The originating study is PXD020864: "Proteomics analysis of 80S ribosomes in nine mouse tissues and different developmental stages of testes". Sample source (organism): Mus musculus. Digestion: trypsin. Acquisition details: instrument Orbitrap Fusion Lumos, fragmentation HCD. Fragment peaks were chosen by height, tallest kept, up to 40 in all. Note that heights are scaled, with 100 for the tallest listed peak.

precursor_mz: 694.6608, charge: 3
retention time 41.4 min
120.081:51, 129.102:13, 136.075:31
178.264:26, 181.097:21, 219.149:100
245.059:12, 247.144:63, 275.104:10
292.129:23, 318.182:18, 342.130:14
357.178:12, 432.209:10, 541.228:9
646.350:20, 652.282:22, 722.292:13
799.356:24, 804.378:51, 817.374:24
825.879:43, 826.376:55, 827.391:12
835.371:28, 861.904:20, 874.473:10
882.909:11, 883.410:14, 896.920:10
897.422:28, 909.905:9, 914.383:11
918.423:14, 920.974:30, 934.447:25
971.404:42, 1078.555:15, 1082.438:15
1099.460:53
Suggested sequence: VFANPEDC(+57.02)AGFGK(+43.01)GENAKK
Est. probability: 35%
Neutral mass: 2080.961 Da
Interpreted peaks: imm F at 120.081 | y1-H2O at 129.102 | a2 at 219.149 | b2 at 247.144 | b3 at 318.182 | int. PED at 342.130 | y6 at 646.350 | y15-NH3^2+ at 817.374 | y15^2+ at 825.879 | y15^2+ isotope at 826.376 | y8 at 874.473 | y16^2+ at 882.909 | y16^2+ isotope at 883.410 | y17-NH3^2+ at 909.905 | y17^2+ at 918.423 | y10 at 1078.555